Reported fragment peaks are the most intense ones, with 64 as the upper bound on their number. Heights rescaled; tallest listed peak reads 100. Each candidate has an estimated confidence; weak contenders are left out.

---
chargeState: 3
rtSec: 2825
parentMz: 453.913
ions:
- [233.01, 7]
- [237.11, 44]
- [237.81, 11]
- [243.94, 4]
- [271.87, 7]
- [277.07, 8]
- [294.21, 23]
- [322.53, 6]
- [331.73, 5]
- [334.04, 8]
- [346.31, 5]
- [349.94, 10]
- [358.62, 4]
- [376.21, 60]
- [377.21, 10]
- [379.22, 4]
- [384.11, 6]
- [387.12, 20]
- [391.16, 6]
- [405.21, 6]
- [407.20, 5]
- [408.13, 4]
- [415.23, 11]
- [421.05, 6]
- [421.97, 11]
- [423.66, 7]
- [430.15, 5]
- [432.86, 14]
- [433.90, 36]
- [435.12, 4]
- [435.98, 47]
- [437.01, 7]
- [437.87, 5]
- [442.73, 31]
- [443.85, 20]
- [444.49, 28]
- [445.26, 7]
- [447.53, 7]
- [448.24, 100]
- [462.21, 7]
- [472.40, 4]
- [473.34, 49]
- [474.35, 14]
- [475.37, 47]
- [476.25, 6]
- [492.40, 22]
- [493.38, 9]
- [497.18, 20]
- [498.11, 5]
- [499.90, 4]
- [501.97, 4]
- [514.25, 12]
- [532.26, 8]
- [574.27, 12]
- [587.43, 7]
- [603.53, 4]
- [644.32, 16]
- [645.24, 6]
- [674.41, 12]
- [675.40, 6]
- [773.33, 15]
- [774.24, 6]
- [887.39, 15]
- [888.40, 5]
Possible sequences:
* HYPVFENPK(tmt) (strong)
Calculated monoisotopic mass: 1358.7186 Da | Explained intensity: 48% | Cleavages seen: 5 of 8 | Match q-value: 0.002 | Source protein: Double-stranded RNA-specific adenosine deaminase (ADAR, P55265)
Marked peaks:
237.11,y(2) 2+
294.21,y(3) 2+
376.21,y(1)
377.21,y(1) isotope
387.12,b(6) 2+
444.49,b(7) 2+
448.24,parent-H2O 3+
473.34,y(2)
474.35,y(2) isotope
497.18,b(4)
498.11,b(4) isotope
587.43,y(3)
644.32,b(5)
645.24,b(5) isotope
773.33,b(6)
774.24,b(6) isotope
887.39,b(7)
888.40,b(7) isotope

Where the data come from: The sample under study is from Homo sapiens. Live SH-SY5Y cells treated with probe (5 µM) ± competitor (25 µM) 30 min; lysis, CuAAC click to biotin-azide, MeOH/CHCl3 precipitation, reduction/alkylation, streptavidin enrichment, on-bead trypsin digestion, TMT labelling, fractionation; Orbitrap Fusion Lumos. Sample conditions: strain: SH-SY5Y; material: cell lysate; extract: streptavidin enrichment of probe-labelled proteins. Peptides were generated by digestion with trypsin. Tandem mass spectra were obtained on Orbitrap Fusion Lumos by means of CID fragmentation. Low-resolution MS/MS; allow 0.5 m/z on fragment masses.